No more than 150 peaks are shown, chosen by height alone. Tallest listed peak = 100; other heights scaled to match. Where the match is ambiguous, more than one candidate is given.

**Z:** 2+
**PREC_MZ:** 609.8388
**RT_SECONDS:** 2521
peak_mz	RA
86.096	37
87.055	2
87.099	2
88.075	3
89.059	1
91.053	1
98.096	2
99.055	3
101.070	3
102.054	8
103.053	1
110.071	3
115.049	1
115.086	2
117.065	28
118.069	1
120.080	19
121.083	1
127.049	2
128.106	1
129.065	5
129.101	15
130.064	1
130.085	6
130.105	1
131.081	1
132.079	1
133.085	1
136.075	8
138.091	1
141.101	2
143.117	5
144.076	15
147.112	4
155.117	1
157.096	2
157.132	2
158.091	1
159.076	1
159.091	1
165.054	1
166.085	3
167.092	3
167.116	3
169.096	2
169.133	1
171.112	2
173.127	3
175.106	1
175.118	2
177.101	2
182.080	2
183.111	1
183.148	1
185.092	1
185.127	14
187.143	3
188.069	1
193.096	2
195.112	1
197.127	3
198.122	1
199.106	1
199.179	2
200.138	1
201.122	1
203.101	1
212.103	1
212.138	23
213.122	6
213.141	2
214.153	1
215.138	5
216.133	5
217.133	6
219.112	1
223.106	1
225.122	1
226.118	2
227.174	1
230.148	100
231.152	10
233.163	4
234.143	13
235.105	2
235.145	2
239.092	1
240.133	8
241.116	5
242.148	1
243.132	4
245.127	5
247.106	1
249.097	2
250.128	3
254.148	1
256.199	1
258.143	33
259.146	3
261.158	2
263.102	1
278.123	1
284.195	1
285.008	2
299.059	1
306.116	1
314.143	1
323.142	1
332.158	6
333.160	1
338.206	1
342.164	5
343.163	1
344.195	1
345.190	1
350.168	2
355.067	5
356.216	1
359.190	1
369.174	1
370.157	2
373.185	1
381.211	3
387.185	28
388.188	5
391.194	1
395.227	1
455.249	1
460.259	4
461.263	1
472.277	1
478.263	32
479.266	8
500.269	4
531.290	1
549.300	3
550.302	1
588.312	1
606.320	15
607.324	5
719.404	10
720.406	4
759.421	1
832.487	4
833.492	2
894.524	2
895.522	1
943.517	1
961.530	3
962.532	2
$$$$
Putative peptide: (cam)-SLEIIGAPFSK
Confidence: moderate
Ion assignments:
y1 147.112
y2 234.143
y3 381.211
y4 478.263
y5 549.300
y6 606.320
y7 719.404
y8 832.487
y9 961.530
b2 258.143
b3 387.185
b4 500.269
y1-H2O 129.101
y1-NH3 130.085
y2-H2O 216.133
y5-H2O 531.290
y6-H2O 588.312
y9-H2O 943.517
b2-H2O 240.133
b3-H2O 369.174
a1 117.065
a2 230.148
a3 359.190
a4 472.277
internal GA-CO 101.070
internal GA 129.065
internal AP-CO 141.101
internal IG-CO 143.117
internal AP 169.096
internal IG 171.112
internal II-CO 199.179
internal LE-CO 215.138
internal PF-CO 217.133
internal LE-H2O 225.122
internal GAP 226.118
internal II 227.174
internal FS 235.105
internal IGA 242.148
internal LE 243.132
internal PF 245.127
internal IIG 284.195
internal PFS 332.158
internal LEI-H2O 338.206
internal LEI 356.216
internal GAPF 373.185
Imm-L/I 86.096
Imm-E 102.054
Imm-F 120.080
Imm-L/I isotope 87.099
a1 isotope 118.069
Imm-F isotope 121.083
y1-H2O isotope 130.105
a2 isotope 231.152
y2 isotope 235.145
b2 isotope 259.146
internal PFS isotope 333.160
b3 isotope 388.188
y4 isotope 479.266
y5 isotope 550.302
y6 isotope 607.324
y7 isotope 720.406
y8 isotope 833.492
y9 isotope 962.532

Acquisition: Runs compare knockout and wild-type samples across two acquisition batches. The later batch pairs liver and lung samples from individual knockout and wild-type animals; the earlier batch splits samples into H and L groups. Conditions of this sample: genotype: wild type. Protein digestion was performed with trypsin. Method used for fragmentation: HCD.